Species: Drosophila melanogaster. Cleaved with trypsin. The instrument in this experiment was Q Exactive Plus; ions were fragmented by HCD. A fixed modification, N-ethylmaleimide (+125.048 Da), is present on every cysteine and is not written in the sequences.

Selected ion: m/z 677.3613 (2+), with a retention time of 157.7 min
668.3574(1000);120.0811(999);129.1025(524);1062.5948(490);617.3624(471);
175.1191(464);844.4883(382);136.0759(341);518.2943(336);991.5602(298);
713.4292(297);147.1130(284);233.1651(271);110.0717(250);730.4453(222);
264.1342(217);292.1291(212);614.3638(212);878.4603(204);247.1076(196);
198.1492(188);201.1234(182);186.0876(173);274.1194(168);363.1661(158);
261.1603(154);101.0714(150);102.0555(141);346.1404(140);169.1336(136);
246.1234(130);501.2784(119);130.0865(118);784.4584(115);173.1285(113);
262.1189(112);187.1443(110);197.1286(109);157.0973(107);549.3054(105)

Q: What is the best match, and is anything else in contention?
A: QYAFNIVTIER (confidence 99%)

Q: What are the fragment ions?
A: 101.0714 -> a1, 102.0555 -> imm E, 120.0811 -> imm F, 136.0759 -> imm Y, 173.1285 -> int. VT-CO, 175.1191 -> y1, 201.1234 -> int. VT, 262.1189 -> int. FN, 264.1342 -> a2, 274.1194 -> b2-H2O, 292.1291 -> b2, 346.1404 -> b3-NH3, 363.1661 -> b3, 518.2943 -> y4, 617.3624 -> y5, 668.3574 -> precursor-H2O 2+, 730.4453 -> y6, 844.4883 -> y7, 991.5602 -> y8, 1062.5948 -> y9

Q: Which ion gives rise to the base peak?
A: The peak at m/z 668.3574 is precursor-H2O 2+: the whole peptide after loss of water.

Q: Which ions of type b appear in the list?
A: b2 and b3.